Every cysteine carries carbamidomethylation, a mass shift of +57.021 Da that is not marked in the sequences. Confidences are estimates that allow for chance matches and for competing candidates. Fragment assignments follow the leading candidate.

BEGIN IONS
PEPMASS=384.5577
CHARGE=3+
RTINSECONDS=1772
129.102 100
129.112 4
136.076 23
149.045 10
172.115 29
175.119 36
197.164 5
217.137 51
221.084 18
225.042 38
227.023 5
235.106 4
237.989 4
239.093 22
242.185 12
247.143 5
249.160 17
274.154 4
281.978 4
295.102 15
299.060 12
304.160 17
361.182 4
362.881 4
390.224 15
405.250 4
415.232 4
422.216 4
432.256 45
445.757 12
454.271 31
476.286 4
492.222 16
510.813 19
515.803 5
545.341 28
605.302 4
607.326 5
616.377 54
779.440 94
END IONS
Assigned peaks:
| m/z | ion |
|---|---|
| 175.119 | y1 +R |
| 304.160 | y2 +E |
| 432.256 | y3 +K |
| 545.341 | y4 +L |
| 616.377 | y5 +A |
| 779.440 | y6 +Y |
| 390.224 | y6²⁺ |
| 454.271 | y7²⁺ +K |
| 510.813 | y8²⁺ +L |
| 607.326 | b5 |
| 415.232 | y3-NH3 |
| 445.757 | y7-NH3²⁺ |
| 217.137 | a2 |
| 235.106 | int(YA) |
| 242.185 | int(LK) |
| 405.250 | int(LKY) |
| 476.286 | int(LKYA) |
| 129.112 | imm R |
| 136.076 | imm Y |
Interpretation: MLKYALKER, almost certain
Formula: C52H90N14O13S
Calculated monoisotopic mass: 1150.6533 Da
Bonds covered: 8 of 8
From protein: Glycine N-methyltransferase (GNMT, Q14749)
Residues: 91-99
Neutral mass: 1150.651 Da

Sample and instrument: The sample was prepared from Homo sapiens. Proteolytic enzyme: trypsin. Fragmentation | HCD.